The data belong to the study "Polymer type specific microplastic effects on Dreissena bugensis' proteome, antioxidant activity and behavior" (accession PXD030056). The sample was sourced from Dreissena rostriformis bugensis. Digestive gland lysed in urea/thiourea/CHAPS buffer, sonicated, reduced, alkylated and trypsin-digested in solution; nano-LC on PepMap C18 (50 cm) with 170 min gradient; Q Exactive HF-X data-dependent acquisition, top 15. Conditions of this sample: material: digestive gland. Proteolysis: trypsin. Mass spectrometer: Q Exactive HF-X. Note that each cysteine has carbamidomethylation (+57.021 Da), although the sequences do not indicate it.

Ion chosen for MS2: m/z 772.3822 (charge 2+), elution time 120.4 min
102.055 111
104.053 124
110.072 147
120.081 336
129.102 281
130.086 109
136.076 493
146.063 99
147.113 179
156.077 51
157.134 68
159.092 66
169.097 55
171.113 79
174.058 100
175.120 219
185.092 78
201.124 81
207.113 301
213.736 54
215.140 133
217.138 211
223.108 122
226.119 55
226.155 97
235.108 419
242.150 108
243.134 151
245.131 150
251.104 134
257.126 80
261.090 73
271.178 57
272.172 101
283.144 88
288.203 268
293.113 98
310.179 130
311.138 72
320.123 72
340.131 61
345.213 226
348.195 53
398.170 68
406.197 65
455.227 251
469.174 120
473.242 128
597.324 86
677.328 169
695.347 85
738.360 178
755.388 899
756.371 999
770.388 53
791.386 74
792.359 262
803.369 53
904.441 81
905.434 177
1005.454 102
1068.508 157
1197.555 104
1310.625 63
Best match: YAIEYLNGFYYK
Chance of being right: 0.90
Modifications: none | Error: +6.7 ppm | Matched intensity: 31% | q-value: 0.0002 | Neutral mass: 1542.750 Da
Fragment ions:
102.055 111 imm(E)
104.053 124 unknown
110.072 147 unknown
120.081 336 imm(F)
129.102 281 y1-H2O
130.086 109 y1-NH3
136.076 493 imm(Y)
146.063 99 unknown
147.113 179 y1
156.077 51 unknown
157.134 68 unknown
159.092 66 unknown
169.097 55 unknown
171.113 79 unknown
174.058 100 unknown
175.120 219 unknown
185.092 78 unknown
201.124 81 unknown
207.113 301 a2
213.736 54 unknown
215.140 133 unknown
217.138 211 unknown
223.108 122 unknown
226.119 55 unknown
226.155 97 unknown
235.108 419 b2
242.150 108 unknown
243.134 151 unknown
245.131 150 unknown
251.104 134 unknown
257.126 80 unknown
261.090 73 unknown
271.178 57 unknown
272.172 101 unknown
283.144 88 unknown
288.203 268 unknown
293.113 98 unknown
310.179 130 y2
311.138 72 unknown
320.123 72 unknown
340.131 61 unknown
345.213 226 unknown
348.195 53 b3
398.170 68 unknown
406.197 65 int IEY
455.227 251 y3-H2O
469.174 120 unknown
473.242 128 y3
597.324 86 unknown
677.328 169 y5
695.347 85 unknown
738.360 178 unknown
755.388 899 unknown
756.371 999 unknown
770.388 53 unknown
791.386 74 y6
792.359 262 unknown
803.369 53 unknown
904.441 81 y7
905.434 177 unknown
1005.454 102 unknown
1068.508 157 unknown
1197.555 104 unknown
1310.625 63 unknown